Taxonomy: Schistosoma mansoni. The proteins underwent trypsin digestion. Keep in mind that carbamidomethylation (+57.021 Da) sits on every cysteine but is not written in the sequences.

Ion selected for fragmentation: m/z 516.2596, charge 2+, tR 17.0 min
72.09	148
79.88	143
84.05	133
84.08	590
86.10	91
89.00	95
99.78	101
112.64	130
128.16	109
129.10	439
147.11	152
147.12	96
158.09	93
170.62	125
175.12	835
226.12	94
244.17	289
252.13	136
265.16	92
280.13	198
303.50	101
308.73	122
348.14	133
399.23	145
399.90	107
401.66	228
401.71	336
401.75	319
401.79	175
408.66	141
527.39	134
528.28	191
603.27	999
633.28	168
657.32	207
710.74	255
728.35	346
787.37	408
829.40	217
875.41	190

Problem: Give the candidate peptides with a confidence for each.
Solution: {"RLEEEAER": "confident"}

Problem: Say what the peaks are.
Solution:
175.12 y1
633.28 y5
875.41 y7
399.23 b3
528.28 b4
657.32 b5
728.35 b6
158.09 y1-NH3
84.05 imm. E-H2O
86.10 imm. L/I

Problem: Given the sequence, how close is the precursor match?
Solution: theoretical_mz=516.2594; error=+0.3 ppm.